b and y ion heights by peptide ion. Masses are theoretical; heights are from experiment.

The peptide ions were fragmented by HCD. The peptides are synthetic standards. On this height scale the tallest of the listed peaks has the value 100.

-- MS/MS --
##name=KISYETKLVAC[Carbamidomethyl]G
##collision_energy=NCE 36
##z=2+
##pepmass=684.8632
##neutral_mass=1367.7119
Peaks
[236.070:100] <y2>
[242.186:25] <b2>
[307.107:24] <y3>
[329.218:9] <b3>
[406.175:4] <y4>
[482.279:6] <b8^2+>
[492.282:6] <b4>
[519.260:3] <y5>
[531.813:3] <b9^2+>
[621.324:13] <b5>
[647.347:14] <b11^2+>
[647.354:14] <y6>
[722.372:76] <b6>
[748.402:15] <y7>
[850.467:23] <b7>
[877.445:7] <y8>
[963.551:16] <b8>
[1040.508:4] <y9>
[1062.619:12] <b9>
[1127.540:15] <y10>
[1133.656:6] <b10>
[1240.624:3] <y11>

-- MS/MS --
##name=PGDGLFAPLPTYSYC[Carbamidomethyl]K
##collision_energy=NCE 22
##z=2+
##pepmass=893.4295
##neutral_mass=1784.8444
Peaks
[147.113:9] <y1>
[270.108:14] <b3>
[307.143:8] <y2>
[327.130:6] <b4>
[440.214:30] <b5>
[587.282:34] <b6>
[658.320:62] <b7>
[868.456:17] <b9>
[918.403:29] <y7>
[1128.539:100] <y9>
[1199.577:40] <y10>
[1346.645:37] <y11>

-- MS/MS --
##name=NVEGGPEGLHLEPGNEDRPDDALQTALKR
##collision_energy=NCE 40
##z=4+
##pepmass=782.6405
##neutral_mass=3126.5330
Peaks
[175.119:72] <y1>
[214.119:42] <b2>
[244.171:8] <y4^2+>
[303.214:5] <y2>
[339.201:4] <y9^3+>
[343.161:7] <b3>
[416.298:5] <y3>
[487.335:6] <y4>
[588.383:11] <y5>
[692.389:39] <y12^2+>
[716.441:10] <y6>
[749.902:9] <y13^2+>
[759.052:8] <y20^3+>
[899.956:6] <y16^2+>
[900.562:34] <y8>
[929.134:6] <y26^3+>
[948.482:100] <y17^2+>
[1013.003:19] <y18^2+>
[1015.589:21] <y9>
[1069.545:33] <y19^2+>
[1138.075:23] <y20^2+>
[1223.128:5] <y22^2+>
[1227.669:18] <y11>

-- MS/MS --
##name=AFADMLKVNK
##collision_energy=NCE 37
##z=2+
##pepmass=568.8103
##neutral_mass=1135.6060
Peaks
[147.113:56] <y1>
[219.113:100] <b2>
[261.156:37] <y2>
[290.150:13] <b3>
[360.224:34] <y3>
[366.725:5] <y6^2+>
[405.177:12] <b4>
[424.239:6] <y7^2+>
[459.758:11] <y8^2+>
[488.319:38] <y4>
[533.292:6] <y9^2+>
[601.403:26] <y5>
[732.444:28] <y6>
[847.471:35] <y7>
[876.465:5] <b8>
[918.508:47] <y8>